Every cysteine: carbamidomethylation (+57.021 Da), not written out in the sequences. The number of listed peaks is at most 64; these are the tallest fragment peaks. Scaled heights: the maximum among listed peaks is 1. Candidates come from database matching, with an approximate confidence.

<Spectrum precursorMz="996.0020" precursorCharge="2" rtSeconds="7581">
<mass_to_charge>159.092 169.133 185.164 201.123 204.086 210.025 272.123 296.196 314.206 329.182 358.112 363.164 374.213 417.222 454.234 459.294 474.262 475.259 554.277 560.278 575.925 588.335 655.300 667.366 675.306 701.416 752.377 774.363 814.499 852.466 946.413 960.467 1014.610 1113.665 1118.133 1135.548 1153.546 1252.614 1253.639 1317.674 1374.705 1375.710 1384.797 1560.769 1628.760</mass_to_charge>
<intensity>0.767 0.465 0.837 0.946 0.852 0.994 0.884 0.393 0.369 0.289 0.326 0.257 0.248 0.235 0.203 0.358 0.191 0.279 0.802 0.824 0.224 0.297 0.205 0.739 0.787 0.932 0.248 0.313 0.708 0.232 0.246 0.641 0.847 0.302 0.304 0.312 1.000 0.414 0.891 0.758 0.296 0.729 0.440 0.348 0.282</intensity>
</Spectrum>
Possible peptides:
1) ETSLWGPFLSVVN[Deamidated]GEQAR (confidence 90%)
Theoretical neutral mass: 1989.9796 Da
Precursor error: +4.9 ppm
Matched intensity: 25%
Taxon: Salmo salar
Measured neutral mass: 1989.989 Da
Residues whose order the peaks leave open: E1-L4, P7-L9, S10-V11, G14-E15, Q16-R18
Assignments: immonium W = 159.092; internal VN[Deamidated]G = 272.123; y3 = 374.213; y5 = 560.278; y6 = 675.306; y7 = 774.363; y9 = 960.467; y12 = 1317.674; y13 = 1374.705; y14 = 1560.769

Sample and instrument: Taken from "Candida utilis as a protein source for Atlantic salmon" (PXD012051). The biological source of the sample is Salmo salar. Experimental condition: material: blood plasma. The sample was digested using trypsin. Instrument = Q Exactive.